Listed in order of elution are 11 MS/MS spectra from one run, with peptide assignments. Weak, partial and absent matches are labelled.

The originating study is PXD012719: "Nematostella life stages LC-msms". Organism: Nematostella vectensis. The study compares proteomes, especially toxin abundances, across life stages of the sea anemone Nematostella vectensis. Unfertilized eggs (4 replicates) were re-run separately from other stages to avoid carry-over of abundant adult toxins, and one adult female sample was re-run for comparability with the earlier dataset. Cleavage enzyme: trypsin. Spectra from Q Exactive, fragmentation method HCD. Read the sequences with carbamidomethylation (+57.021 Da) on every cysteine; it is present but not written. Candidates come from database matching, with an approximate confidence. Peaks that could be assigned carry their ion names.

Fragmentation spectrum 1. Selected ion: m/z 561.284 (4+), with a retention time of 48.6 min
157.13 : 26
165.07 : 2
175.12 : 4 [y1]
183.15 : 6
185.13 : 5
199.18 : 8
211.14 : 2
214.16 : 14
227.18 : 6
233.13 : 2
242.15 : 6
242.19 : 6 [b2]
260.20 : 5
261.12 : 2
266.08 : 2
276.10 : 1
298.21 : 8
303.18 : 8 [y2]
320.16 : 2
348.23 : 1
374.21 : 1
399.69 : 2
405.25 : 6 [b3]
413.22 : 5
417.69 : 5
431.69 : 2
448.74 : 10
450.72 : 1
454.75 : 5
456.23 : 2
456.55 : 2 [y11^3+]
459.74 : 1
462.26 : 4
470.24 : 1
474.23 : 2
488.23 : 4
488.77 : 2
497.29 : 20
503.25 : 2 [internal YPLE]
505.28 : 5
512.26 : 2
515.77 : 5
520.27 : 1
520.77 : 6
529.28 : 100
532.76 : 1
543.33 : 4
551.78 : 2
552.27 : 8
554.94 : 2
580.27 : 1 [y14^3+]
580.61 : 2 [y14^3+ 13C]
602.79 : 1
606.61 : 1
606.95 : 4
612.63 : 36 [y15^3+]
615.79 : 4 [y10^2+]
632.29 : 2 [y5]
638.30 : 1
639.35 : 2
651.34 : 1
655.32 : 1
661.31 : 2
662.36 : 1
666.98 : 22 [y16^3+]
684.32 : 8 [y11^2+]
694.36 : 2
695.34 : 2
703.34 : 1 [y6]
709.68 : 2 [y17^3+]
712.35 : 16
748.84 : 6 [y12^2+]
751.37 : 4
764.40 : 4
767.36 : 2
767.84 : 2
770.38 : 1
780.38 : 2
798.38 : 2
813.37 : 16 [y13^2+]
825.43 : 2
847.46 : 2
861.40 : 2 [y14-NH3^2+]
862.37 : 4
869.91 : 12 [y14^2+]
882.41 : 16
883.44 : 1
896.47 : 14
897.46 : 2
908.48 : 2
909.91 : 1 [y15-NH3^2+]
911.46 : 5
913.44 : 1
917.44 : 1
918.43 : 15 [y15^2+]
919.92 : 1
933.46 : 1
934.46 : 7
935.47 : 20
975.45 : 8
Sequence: LKYPLEEHQRENAAEEQR picked at isotope +2
ID confidence: 99%
Mods: none; Chemical formula: C95H150N30O33; Cleavages seen: 12 of 17; Protein's organism: Nematostella vectensis; Measured neutral mass: 2241.107 Da (M+2 peak)

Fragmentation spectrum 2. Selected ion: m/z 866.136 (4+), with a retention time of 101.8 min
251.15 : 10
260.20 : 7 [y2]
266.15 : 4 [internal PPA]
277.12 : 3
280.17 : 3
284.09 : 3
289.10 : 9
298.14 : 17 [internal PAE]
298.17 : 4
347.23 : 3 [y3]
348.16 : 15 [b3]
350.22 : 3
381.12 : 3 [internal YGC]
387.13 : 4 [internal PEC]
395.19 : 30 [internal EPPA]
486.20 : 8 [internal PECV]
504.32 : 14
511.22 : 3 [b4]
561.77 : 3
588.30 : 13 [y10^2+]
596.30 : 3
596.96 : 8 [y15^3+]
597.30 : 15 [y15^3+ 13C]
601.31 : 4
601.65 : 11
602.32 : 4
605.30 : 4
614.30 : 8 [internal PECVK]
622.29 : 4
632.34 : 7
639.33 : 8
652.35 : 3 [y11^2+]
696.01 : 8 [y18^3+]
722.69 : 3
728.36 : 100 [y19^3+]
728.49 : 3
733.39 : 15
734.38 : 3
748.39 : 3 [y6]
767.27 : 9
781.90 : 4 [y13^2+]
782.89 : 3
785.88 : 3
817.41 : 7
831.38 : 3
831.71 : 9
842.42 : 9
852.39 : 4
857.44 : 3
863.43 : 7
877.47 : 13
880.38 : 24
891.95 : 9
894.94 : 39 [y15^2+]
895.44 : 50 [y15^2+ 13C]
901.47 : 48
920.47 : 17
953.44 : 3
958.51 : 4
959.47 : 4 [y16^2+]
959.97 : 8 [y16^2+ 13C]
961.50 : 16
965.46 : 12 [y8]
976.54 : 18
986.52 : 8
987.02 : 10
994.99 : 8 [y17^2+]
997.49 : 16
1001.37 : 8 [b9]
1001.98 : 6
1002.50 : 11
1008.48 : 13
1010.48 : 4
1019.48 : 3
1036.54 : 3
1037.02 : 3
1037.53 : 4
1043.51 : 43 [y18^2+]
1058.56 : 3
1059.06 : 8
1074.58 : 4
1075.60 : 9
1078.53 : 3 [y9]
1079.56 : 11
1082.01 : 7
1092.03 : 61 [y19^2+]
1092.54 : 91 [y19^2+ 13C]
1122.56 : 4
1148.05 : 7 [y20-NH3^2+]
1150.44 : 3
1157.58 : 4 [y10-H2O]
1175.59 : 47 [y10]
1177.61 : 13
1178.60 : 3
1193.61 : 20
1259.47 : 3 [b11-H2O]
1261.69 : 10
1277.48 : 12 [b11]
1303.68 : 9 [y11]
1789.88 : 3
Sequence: AEFYGCTDGFEPPAEPECVKPLGCQCLSIK picked at isotope +2
ID confidence: 99%
Mods: only the fixed ones; Chemical formula: C150H227N37O49S4; Cleavages seen: 16 of 29; Protein's organism: Nematostella vectensis; Measured neutral mass: 3460.515 Da (M+2 peak)

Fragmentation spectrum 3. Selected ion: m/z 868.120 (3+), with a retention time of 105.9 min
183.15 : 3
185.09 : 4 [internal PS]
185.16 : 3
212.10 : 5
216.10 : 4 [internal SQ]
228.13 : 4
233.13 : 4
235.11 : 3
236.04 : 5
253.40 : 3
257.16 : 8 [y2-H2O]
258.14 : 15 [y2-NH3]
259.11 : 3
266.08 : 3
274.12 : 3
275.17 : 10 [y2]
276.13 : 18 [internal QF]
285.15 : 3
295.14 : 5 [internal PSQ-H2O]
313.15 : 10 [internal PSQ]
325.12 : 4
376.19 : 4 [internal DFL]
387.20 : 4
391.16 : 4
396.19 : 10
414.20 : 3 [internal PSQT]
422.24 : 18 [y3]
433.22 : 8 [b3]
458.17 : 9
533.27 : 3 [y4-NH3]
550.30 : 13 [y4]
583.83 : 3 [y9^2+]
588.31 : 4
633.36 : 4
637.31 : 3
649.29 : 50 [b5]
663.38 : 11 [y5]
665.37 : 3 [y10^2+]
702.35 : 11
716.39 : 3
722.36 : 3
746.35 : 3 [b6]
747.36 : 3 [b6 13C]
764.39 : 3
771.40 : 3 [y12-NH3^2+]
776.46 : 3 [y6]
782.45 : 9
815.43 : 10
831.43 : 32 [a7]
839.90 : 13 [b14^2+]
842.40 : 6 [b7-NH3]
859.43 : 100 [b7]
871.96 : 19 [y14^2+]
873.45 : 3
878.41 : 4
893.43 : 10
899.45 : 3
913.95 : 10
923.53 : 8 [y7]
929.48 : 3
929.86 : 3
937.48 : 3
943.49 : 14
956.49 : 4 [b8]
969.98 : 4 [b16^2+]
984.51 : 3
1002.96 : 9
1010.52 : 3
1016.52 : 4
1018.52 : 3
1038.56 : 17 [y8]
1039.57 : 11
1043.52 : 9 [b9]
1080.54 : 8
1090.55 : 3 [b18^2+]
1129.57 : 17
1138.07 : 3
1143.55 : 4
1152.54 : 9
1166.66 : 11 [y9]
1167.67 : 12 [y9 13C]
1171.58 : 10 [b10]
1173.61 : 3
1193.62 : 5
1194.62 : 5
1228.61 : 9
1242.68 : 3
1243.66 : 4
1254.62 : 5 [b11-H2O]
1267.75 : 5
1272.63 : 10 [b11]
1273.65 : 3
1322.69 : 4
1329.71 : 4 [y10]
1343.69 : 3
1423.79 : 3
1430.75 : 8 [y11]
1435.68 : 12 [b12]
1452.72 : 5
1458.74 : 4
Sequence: RFESEPLPSQTYKDFLLQFQK picked at isotope +1
ID confidence: 99%
Mods: none; Chemical formula: C121H181N29O35; Cleavages seen: 16 of 20; Protein's organism: Nematostella vectensis; Measured neutral mass: 2601.338 Da (M+1 peak)

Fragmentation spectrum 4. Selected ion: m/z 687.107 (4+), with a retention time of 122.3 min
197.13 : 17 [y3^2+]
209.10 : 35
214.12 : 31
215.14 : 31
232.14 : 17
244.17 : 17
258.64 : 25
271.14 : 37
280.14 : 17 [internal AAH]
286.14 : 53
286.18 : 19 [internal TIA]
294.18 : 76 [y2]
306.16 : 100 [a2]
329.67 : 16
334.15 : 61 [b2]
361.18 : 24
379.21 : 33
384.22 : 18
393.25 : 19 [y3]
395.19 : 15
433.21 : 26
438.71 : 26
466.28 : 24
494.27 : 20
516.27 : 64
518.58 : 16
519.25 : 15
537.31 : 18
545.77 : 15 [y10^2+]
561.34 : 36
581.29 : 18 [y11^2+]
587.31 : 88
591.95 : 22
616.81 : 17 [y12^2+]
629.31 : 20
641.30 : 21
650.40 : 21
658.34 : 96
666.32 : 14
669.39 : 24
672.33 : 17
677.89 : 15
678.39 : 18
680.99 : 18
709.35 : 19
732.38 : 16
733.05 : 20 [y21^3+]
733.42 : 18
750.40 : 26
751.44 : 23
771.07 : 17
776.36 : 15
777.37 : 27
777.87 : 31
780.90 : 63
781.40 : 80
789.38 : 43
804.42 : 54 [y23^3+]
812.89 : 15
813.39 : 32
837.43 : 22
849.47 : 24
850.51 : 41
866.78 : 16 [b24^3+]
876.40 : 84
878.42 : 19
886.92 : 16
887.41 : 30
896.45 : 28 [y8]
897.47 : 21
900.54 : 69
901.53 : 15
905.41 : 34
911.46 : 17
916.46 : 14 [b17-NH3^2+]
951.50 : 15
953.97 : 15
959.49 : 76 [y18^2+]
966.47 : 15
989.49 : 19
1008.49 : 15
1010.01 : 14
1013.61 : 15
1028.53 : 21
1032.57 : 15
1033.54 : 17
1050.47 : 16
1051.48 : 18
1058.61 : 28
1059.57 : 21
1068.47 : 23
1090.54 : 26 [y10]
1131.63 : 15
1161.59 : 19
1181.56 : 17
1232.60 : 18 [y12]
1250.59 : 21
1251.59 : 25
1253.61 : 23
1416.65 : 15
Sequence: FWTIAAHPTLNLFAAGHDSGMIVFK picked at isotope +1
ID confidence: 90%
Mods: none; Chemical formula: C130H190N32O32S; Cleavages seen: 10 of 24; Protein's organism: Nematostella vectensis; Measured neutral mass: 2744.399 Da (M+1 peak)

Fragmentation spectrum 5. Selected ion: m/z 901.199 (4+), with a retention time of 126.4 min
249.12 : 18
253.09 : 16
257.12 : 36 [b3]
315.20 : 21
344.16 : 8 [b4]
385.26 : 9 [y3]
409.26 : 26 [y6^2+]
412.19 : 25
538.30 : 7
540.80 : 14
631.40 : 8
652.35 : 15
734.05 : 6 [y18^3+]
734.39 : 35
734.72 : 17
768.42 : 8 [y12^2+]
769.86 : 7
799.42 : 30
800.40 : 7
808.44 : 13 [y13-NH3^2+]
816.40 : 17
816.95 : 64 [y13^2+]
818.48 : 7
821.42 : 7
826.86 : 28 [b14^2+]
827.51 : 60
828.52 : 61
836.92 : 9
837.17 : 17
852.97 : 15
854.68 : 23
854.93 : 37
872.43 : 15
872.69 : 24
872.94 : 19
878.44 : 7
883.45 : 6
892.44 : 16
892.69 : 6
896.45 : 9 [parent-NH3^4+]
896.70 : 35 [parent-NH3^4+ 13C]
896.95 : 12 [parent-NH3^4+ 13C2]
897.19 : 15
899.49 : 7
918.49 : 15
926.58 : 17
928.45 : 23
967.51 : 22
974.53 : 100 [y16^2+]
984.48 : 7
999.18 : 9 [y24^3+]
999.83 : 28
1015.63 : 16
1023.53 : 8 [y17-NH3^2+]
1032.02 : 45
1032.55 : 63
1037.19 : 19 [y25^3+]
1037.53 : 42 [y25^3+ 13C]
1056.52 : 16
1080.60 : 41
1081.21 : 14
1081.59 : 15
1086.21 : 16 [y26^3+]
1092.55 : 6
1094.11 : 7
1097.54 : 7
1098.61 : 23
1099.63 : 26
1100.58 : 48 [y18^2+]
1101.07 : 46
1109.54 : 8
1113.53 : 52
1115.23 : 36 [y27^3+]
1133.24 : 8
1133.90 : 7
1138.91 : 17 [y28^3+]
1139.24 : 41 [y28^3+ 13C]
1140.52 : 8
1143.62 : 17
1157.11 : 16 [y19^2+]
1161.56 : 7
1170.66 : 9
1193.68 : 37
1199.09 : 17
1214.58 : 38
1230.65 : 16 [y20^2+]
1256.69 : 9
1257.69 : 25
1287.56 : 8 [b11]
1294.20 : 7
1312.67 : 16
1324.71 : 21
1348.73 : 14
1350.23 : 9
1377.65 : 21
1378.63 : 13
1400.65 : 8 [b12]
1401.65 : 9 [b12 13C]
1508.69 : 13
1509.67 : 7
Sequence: NAASFNDEKYFIHDFPAPPVMYLDYLRPIR picked at isotope +2
ID confidence: 85%
Mods: none; Chemical formula: C169H243N41O45S; Cleavages seen: 13 of 29; Protein's organism: Nematostella vectensis; Measured neutral mass: 3600.767 Da (M+2 peak)

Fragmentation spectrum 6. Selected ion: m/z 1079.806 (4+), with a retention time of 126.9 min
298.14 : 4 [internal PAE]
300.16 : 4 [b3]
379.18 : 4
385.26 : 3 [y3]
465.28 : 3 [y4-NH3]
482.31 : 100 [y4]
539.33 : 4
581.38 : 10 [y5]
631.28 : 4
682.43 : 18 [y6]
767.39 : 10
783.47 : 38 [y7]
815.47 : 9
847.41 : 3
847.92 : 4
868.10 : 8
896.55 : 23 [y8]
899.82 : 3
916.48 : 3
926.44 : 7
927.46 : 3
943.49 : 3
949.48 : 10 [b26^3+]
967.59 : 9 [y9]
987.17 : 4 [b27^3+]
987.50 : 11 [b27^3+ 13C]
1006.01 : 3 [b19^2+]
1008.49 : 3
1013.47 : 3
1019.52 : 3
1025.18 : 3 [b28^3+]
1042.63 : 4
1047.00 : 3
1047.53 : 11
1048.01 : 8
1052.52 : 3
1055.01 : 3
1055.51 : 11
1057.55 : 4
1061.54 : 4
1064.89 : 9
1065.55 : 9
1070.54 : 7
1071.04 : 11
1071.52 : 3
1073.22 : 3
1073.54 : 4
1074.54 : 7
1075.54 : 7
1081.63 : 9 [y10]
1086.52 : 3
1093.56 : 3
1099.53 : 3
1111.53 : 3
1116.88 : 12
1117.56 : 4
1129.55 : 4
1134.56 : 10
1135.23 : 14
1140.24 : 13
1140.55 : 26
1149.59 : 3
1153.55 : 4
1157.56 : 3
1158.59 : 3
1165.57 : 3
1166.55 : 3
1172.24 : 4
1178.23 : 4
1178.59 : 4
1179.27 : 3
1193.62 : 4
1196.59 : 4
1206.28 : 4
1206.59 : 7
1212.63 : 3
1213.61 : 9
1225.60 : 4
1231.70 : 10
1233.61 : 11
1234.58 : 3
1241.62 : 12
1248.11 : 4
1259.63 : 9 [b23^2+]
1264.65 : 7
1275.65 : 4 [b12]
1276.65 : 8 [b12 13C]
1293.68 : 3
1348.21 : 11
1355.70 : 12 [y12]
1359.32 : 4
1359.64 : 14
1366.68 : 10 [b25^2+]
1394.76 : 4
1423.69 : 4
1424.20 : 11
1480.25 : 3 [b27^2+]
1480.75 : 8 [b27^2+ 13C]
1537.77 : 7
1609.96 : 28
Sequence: AIDFSGNSLEKLPAEIGHMEHLQTLNLNCNALTTVPPLR picked at isotope +2
ID confidence: 55%
Other candidates: AIDFSGNSLEKLPAEIGHMEHLQTLN(+0.98)LNCNALTTVPPLR picked at isotope +1 - 25%; AIDFSGN(+0.98)SLEKLPAEIGHMEHLQTLNLNCNALTTVPPLR picked at isotope +1 - 10%
Protein's organism: Nematostella vectensis; Measured neutral mass: 4315.195 Da (M+2 peak)

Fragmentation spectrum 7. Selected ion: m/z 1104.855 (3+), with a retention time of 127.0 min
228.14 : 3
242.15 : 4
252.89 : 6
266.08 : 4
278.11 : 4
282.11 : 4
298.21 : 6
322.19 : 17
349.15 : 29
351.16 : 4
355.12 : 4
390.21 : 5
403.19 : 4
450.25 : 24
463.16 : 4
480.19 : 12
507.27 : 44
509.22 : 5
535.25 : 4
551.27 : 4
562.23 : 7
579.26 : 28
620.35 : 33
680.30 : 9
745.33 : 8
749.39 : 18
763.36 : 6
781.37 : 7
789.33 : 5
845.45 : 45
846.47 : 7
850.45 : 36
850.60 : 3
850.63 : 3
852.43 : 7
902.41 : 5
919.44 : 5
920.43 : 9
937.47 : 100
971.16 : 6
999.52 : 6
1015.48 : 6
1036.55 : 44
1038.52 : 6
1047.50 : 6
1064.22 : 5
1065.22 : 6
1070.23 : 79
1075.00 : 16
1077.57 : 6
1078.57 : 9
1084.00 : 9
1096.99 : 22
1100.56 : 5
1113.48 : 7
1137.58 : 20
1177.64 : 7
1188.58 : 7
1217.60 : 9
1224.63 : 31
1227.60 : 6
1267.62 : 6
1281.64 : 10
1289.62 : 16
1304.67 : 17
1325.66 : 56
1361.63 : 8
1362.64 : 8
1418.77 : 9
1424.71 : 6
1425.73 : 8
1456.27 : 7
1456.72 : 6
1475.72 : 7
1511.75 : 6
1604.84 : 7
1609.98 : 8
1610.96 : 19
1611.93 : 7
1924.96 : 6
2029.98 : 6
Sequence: no peptide assigned
Measured neutral mass: 3311.543 Da

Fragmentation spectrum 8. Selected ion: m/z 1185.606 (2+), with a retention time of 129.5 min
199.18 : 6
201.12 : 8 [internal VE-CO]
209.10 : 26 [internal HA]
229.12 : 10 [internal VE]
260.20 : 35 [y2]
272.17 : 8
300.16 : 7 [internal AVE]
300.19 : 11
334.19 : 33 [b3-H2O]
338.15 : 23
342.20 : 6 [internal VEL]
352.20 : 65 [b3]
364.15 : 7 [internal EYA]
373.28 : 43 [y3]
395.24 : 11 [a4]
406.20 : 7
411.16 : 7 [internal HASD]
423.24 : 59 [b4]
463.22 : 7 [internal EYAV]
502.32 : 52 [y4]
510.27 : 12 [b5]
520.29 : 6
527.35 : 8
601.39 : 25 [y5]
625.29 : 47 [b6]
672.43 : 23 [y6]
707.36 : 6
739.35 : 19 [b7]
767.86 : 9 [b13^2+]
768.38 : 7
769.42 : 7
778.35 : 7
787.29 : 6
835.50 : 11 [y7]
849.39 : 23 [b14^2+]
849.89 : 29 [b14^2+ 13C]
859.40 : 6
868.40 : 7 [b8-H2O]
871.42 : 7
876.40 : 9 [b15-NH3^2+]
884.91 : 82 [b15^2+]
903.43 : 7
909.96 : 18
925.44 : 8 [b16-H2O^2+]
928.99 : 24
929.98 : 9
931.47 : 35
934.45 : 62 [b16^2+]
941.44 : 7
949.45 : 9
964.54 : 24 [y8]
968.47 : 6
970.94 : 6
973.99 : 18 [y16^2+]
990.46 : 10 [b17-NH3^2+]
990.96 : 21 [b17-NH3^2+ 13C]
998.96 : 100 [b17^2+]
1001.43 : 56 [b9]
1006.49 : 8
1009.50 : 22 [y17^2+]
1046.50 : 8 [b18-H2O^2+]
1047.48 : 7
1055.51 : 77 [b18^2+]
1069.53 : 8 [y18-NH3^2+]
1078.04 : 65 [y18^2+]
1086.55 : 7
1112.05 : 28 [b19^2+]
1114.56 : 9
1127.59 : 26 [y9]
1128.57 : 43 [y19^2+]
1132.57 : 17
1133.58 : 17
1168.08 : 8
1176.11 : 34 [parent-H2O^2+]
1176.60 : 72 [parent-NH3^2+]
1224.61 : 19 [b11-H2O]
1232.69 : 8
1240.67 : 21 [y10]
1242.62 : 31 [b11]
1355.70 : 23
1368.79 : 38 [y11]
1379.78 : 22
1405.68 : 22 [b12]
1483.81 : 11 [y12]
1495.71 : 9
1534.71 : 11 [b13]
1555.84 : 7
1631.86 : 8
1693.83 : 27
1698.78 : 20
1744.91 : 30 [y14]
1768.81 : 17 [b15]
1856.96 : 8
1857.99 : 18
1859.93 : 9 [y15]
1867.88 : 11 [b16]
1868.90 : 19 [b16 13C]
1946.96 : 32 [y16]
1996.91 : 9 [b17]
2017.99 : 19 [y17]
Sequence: ITHASDNFDKLYEYAVELIK picked at isotope +1
ID confidence: 99%
Mods: none; Chemical formula: C109H165N25O34; Cleavages seen: 19 of 19; Protein's organism: Nematostella vectensis; Measured neutral mass: 2369.197 Da (M+1 peak)

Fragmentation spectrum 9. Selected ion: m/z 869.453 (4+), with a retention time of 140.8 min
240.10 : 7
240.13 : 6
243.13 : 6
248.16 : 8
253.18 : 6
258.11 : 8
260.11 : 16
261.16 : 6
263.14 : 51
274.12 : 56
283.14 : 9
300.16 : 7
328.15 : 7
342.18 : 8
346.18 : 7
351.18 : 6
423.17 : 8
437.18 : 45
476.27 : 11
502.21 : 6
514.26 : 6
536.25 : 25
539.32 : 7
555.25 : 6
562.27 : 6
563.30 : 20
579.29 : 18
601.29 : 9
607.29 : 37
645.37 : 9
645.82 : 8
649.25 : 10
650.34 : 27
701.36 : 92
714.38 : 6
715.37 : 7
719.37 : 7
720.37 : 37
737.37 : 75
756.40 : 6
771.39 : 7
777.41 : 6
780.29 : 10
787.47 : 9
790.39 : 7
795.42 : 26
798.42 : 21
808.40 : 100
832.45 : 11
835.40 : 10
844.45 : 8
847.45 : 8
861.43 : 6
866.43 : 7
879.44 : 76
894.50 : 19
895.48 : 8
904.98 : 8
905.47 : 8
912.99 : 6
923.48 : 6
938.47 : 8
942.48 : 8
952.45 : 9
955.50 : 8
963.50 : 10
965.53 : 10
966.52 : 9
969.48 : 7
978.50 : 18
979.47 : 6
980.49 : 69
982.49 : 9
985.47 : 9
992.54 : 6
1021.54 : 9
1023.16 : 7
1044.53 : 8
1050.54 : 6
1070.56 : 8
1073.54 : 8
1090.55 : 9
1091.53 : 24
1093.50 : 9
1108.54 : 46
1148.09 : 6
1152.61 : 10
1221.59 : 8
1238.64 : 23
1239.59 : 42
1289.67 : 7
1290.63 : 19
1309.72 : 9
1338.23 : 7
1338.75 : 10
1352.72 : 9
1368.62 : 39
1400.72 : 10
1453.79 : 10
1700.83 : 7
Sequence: unidentified
Measured neutral mass: 3473.783 Da

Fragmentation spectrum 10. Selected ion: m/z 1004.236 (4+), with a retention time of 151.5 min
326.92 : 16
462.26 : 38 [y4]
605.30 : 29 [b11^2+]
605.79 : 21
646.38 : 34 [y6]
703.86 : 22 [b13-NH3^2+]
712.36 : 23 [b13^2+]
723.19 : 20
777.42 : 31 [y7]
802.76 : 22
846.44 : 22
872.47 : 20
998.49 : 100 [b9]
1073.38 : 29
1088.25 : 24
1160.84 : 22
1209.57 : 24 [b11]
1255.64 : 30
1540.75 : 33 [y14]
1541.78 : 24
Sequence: LGVLRDDNDPNLTYEGDNNMILGQTSNYLMALLDSK picked at isotope +1
ID confidence: 40%
Other candidates: LGVLRDDNDPNLTYEGDN(+0.98)NMILGQTSNYLMALLDSK - 5%; LGVLRDDNDPNLTYEGDNN(+0.98)MILGQTSNYLMALLDSK - 5%; LGVLRDDNDPNLTYEGDNNMILGQTSN(+0.98)YLMALLDSK - 5%
Measured neutral mass: 4012.915 Da (M+1 peak)

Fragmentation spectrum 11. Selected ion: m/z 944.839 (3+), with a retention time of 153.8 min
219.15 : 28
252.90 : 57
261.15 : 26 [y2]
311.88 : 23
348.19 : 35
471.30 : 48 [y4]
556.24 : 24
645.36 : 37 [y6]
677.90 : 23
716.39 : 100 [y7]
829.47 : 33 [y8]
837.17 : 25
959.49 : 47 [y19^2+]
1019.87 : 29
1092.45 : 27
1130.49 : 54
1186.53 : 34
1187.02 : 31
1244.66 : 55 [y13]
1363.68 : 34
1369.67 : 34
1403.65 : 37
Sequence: GIEIFVVGVPGENYLGGMAVLASSPINK picked at isotope +1
ID confidence: 90%
Mods: none; Chemical formula: C129H207N31O38S; Cleavages seen: 7 of 27; Protein's organism: Nematostella vectensis; Measured neutral mass: 2831.495 Da (M+1 peak)